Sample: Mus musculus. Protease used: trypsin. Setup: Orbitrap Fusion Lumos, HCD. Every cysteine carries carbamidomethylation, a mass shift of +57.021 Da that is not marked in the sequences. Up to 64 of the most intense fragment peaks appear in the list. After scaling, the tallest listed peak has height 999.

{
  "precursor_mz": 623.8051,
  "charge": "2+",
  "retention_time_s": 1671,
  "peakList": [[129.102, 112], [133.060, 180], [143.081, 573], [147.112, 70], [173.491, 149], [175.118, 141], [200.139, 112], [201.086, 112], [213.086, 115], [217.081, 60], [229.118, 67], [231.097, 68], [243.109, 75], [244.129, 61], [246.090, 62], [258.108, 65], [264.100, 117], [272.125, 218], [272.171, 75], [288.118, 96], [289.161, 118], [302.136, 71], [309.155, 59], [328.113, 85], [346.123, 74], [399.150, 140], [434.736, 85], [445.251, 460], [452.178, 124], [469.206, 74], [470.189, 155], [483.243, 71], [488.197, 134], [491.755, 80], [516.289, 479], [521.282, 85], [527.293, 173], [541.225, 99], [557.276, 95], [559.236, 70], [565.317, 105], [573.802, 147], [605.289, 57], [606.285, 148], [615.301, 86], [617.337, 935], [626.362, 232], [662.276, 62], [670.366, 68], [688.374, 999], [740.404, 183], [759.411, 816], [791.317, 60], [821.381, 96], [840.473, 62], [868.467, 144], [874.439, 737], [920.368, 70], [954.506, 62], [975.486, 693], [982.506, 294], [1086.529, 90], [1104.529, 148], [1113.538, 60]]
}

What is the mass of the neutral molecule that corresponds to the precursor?
Applying (m/z − 1.00728) × 2 yields 1245.596 Da.

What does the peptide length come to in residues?
It has 13 residues.

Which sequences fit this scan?
  AAETDAATAGVNR, firm, 99%

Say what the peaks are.
175.118  y1 +R
289.161  y2 +N
445.251  y4 +GV
516.289  y5 +A
617.337  y6 +T
688.374  y7 +A
759.411  y8 +A
874.439  y9 +D
975.486  y10 +T
1104.529  y11 +E
143.081  b2 +AA
272.125  b3 +E
488.197  b5 +TD
559.236  b6 +A
670.366  y7-H2O
470.189  b5-H2O
541.225  b6-H2O
244.129  a3
201.086  AE internal
213.086  ET-H2O internal
217.081  TD internal
231.097  ET internal
258.108  DAA internal
288.118  TDA internal
302.136  AET internal
328.113  ETD-H2O internal
346.123  ETD internal
Likely interfering peptide: LRQEVNQNMN (2+), giving y1 133.060, y2 264.100, b4 527.293, b5 626.362, b6 740.404, b7 868.467, b8 982.506